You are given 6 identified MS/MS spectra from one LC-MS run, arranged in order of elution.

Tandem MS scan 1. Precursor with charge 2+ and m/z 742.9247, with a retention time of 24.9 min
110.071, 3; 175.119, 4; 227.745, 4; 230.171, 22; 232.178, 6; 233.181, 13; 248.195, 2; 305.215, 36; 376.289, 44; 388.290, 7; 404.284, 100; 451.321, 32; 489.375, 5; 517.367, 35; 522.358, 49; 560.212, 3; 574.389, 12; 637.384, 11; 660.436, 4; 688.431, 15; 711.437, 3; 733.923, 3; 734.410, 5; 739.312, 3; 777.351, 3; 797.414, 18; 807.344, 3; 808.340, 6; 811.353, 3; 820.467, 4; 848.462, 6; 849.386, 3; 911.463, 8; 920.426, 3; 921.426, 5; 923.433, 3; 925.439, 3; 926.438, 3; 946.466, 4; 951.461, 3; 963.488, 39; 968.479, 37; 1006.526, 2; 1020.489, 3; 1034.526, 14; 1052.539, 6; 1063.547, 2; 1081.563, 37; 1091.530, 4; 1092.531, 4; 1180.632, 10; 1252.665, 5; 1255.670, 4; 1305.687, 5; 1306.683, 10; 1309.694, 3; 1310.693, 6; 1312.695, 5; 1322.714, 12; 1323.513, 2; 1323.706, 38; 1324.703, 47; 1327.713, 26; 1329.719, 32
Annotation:
| m/z | ion |
|---|---|
| 451.321 | y1 +K(tmtpro) |
| 522.358 | y2 +A |
| 637.384 | y3 +D |
| 797.414 | y4 +C(cam) |
| 911.463 | y5 +N |
| 968.479 | y6 +G |
| 1081.563 | y7 +I |
| 404.284 | b1 +(tmtpro)-V |
| 517.367 | b2 +I |
| 574.389 | b3 +G |
| 688.431 | b4 +N |
| 848.462 | b5 +C(cam) |
| 963.488 | b6 +D |
| 1034.526 | b7 +A |
| 951.461 | y6-17 |
| 1063.547 | y7-18 |
| 946.466 | b6-17 |
| 376.289 | a1 |
| 489.375 | a2 |
| 660.436 | a4 |
| 820.467 | a5 |
| 1006.526 | a7 |
| 733.923 | parent-18^2 |
| 734.410 | parent-17^2 |
| 305.215 | whole tag |
Potential peptides:
1. (tmtpro)-VIGNC(cam)DAK(tmtpro)	confident, 99%
Modified residues: a TMTpro tag on the N-terminus, carbamidomethylation on C5 and a TMTpro tag on K8 | Protein: Asparaginyl-tRNA synthetase (NARS2, Q96I59) | Observed mass: 1483.835 Da

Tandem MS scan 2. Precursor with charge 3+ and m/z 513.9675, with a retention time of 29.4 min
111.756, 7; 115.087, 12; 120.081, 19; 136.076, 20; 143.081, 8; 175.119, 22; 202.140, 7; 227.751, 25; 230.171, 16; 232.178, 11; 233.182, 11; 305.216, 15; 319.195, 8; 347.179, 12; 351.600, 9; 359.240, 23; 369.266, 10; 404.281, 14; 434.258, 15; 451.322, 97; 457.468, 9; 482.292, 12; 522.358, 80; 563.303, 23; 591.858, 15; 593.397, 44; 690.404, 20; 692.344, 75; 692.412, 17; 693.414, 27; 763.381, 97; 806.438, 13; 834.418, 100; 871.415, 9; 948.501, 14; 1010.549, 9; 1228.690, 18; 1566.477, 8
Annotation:
| m/z | ion |
|---|---|
| 451.322 | y1 +K(tmtpro) |
| 522.358 | y2 +A |
| 593.397 | y3 +A |
| 434.258 | b1 +(tmtpro)-E |
| 563.303 | b2 +E |
| 692.344 | b3 +E |
| 763.381 | b4 +A |
| 834.418 | b5 +A |
| 115.087 | AA-28 internal |
| 143.081 | AA internal |
| 305.216 | whole tag |
Potential peptides:
1. (tmtpro)-EEEAALAAK(tmtpro)	confident, 99%
Modified residues: a TMTpro tag on the N-terminus and a TMTpro tag on K9 | Protein: Periplakin (PPL, O60437) | Observed mass: 1538.881 Da

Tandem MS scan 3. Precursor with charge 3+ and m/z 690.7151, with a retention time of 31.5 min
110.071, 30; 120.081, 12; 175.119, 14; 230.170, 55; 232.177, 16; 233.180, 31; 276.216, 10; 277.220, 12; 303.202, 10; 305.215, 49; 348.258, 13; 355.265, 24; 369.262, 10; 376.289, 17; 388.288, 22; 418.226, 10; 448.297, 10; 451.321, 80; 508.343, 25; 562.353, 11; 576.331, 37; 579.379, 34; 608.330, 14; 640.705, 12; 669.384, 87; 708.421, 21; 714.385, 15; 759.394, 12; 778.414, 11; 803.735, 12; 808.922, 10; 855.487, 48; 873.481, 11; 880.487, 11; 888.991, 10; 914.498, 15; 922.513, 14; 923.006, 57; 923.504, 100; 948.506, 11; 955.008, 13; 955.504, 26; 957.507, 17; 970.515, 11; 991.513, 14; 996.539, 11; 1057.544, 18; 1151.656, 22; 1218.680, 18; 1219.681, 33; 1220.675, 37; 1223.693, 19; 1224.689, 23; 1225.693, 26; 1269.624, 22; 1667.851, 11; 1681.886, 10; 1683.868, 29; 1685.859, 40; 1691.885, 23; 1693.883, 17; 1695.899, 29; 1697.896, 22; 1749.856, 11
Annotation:
| m/z | ion |
|---|---|
| 451.321 | y1 +K(tmtpro) |
| 579.379 | y2 +Q |
| 708.421 | y3 +E |
| 855.487 | y4 +F |
| 970.515 | y5 +D |
| 1057.544 | y6 +S |
| 369.262 | b1^2 +(tmtpro)-K(tmtpro) |
| 608.330 | b5^2 |
| 562.353 | y2-17 |
| 1269.624 | y8-64 |
| 1151.656 | b5-64 |
| 669.384 | parent-64^3 |
| 120.081 | imm. F |
| 305.215 | whole tag |
Potential peptides:
1. (tmtpro)-K(tmtpro)M(ox)ESDFEQK(tmtpro)	confident, 99%
Modified residues: a TMTpro tag on the N-terminus, a TMTpro tag on K1, oxidation on M2 and a TMTpro tag on K9 | Protein: Protein diaphanous homolog 1 (DIAPH1, O60610) | Observed mass: 2069.123 Da

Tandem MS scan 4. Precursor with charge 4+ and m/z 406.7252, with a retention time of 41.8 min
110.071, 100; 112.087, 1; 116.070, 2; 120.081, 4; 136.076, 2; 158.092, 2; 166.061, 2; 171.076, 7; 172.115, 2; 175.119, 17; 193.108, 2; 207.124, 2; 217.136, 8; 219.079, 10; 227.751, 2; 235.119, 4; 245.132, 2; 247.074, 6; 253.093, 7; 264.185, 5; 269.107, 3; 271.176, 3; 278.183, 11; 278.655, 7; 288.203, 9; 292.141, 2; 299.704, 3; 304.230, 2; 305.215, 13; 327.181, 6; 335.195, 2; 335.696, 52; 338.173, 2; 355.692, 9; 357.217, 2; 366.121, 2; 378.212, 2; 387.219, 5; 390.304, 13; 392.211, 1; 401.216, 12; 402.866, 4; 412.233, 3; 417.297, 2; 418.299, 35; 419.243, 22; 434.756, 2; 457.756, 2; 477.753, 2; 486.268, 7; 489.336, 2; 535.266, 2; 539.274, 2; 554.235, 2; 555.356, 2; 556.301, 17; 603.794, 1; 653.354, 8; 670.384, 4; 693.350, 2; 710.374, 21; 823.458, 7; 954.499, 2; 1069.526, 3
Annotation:
| m/z | ion |
|---|---|
| 175.119 | y1 +R |
| 288.203 | y2 +L |
| 419.243 | y3 +M |
| 556.301 | y4 +H |
| 278.655 | y4^2 |
| 653.354 | y5 +P |
| 327.181 | y5^2 |
| 710.374 | y6 +G |
| 355.692 | y6^2 |
| 823.458 | y7 +L |
| 412.233 | y7^2 |
| 954.499 | y8 +M |
| 477.753 | y8^2 |
| 1069.526 | y9 +D |
| 535.266 | y9^2 |
| 603.794 | y10^2 +H |
| 402.866 | y10^3 |
| 418.299 | b1 +(tmtpro)-L |
| 555.356 | b2 +H |
| 278.183 | b2^2 |
| 670.384 | b3 +D |
| 335.696 | b3^2 |
| 401.216 | b4^2 +M |
| 457.756 | b5^2 +L |
| 486.268 | b6^2 +G |
| 158.092 | y1-17 |
| 271.176 | y2-17 |
| 539.274 | y4-17 |
| 693.350 | y6-17 |
| 392.211 | b4-18^2 |
| 390.304 | a1 |
| 207.124 | PH-28 internal |
| 217.136 | ML-28 internal |
| 219.079 | DM-28 internal |
| 235.119 | PH internal |
| 245.132 | ML internal |
| 247.074 | DM internal |
| 253.093 | HD internal |
| 269.107 | HM internal |
| 292.141 | GPH internal |
| 110.071 | imm. H |
| 112.087 | imm. R-17 |
| 305.215 | whole tag |
Potential peptides:
1. (tmtpro)-LHDMLGPHMLR	confident, 99%
Modified residues: a TMTpro tag on the N-terminus | Protein: Chromodomain-helicase-DNA-binding protein 4 (CHD4, Q14839) | Observed mass: 1622.872 Da

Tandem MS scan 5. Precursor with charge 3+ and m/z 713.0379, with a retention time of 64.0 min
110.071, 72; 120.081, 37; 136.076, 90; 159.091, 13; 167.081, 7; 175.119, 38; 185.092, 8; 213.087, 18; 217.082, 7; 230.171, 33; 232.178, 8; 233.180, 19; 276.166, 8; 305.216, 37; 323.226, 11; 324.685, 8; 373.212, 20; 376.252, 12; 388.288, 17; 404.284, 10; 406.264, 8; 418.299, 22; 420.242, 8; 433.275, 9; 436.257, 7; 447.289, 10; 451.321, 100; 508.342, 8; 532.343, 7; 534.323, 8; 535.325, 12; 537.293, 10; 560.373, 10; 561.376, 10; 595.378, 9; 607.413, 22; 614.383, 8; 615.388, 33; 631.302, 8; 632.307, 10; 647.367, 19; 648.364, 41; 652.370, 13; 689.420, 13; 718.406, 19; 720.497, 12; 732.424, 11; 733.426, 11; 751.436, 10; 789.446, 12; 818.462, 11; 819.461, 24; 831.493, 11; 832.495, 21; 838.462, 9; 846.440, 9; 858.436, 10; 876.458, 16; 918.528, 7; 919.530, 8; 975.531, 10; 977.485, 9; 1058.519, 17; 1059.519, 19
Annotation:
| m/z | ion |
|---|---|
| 175.119 | y1 +R |
| 276.166 | y2 +T |
| 631.302 | y5 +PEE |
| 376.252 | b1 +(tmtpro)-A |
| 447.289 | b2 +A |
| 560.373 | b3 +L |
| 689.420 | b4 +E |
| 818.462 | b5 +E |
| 136.076 | imm. Y |
| 305.216 | whole tag |
Potential peptides:
1. (tmtpro)-AALEEVYPDLTPEETR	confident, 99%
Modified residues: a TMTpro tag on the N-terminus | Protein: 5'-3' exoribonuclease 2 (XRN2, Q9H0D6) | Observed mass: 2136.092 Da

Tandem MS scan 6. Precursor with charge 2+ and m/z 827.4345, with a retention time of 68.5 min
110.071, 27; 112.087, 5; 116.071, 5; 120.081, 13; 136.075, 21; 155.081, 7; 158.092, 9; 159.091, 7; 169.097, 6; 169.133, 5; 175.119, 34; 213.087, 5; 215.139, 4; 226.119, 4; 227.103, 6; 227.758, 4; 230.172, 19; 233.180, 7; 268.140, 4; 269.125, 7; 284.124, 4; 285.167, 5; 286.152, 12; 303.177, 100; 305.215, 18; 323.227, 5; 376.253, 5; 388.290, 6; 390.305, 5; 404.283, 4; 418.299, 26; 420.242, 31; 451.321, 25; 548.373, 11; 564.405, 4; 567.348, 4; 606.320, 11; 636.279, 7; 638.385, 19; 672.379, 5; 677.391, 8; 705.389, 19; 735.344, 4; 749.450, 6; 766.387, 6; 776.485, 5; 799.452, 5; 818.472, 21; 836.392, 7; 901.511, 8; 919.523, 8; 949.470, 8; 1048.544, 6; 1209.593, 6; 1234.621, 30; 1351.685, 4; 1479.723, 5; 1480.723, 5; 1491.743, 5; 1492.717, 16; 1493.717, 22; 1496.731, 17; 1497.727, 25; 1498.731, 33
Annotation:
| m/z | ion |
|---|---|
| 175.119 | y1 +R |
| 303.177 | y2 +Q |
| 636.279 | y5 +SMD |
| 735.344 | y6 +V |
| 836.392 | y7 +T |
| 949.470 | y8 +L |
| 1048.544 | y9 +V |
| 1234.621 | y10 +W |
| 420.242 | b1 +(tmtpro)-D |
| 606.320 | b2 +W |
| 705.389 | b3 +V |
| 818.472 | b4 +L |
| 919.523 | b5 +T |
| 1351.685 | b9 |
| 158.092 | y1-17 |
| 285.167 | y2-18 |
| 286.152 | y2-17 |
| 901.511 | b5-18 |
| 677.391 | a3 |
| 215.139 | LT internal |
| 112.087 | imm. R-17 |
| 159.091 | imm. W |
| 305.215 | whole tag |
Potential peptides:
1. (tmtpro)-DWVLTVSMDQR	confident, 99%
Modified residues: a TMTpro tag on the N-terminus | Protein: Intraflagellar transport protein 172 homolog (IFT172, Q9UG01) | Observed mass: 1652.854 Da

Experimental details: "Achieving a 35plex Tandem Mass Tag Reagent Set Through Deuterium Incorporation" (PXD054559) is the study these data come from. Sample from Homo sapiens. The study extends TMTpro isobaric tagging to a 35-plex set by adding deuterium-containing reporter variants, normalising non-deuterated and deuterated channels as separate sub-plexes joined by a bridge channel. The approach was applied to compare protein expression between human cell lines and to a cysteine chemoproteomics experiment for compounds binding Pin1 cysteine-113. Recorded for this sample: material: cells. Protein cleavage by trypsin. Fragmentation type: HCD.